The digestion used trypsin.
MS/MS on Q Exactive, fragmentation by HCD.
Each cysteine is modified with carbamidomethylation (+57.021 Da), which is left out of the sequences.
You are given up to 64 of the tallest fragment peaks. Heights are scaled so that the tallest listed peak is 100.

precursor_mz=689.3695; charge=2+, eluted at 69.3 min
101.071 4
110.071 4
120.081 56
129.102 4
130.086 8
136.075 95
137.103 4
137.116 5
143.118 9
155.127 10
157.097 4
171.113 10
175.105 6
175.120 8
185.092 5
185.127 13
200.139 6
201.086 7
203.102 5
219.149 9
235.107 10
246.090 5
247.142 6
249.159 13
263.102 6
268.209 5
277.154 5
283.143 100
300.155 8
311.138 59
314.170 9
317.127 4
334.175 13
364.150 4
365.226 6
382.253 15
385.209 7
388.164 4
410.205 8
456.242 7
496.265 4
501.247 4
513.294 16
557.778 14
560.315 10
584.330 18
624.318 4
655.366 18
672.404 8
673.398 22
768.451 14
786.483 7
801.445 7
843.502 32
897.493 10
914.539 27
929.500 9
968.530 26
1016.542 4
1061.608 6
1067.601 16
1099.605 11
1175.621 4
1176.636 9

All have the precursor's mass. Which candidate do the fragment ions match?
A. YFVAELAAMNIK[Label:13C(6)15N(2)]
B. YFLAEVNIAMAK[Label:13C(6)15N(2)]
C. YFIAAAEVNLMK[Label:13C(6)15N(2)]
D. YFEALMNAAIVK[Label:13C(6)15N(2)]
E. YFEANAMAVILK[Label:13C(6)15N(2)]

Best fit: A
b and y ions that find a matching peak: 12 for A, 4 for B, 4 for C, 3 for D and 4 for E.

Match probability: 99%
Fragment assignments:
ion	m/z
imm F	120.081
imm Y	136.075
y1-H2O	137.116
internal VA-CO	143.118
y1	155.127
internal VA	171.113
internal LA	185.127
internal AE	201.086
internal FV-CO	219.149
internal MN	246.090
internal FV	247.142
y2	268.209
a2	283.143
internal VAE	300.155
b2	311.138
internal AEL	314.170
internal AMN	317.127
y3-NH3	365.226
y3	382.253
internal AELA	385.209
internal AAMN	388.164
b3	410.205
y4-NH3	496.265
y4	513.294
y5	584.330
y6	655.366
y7	768.451
y8	897.493
y9	968.530
y10	1067.601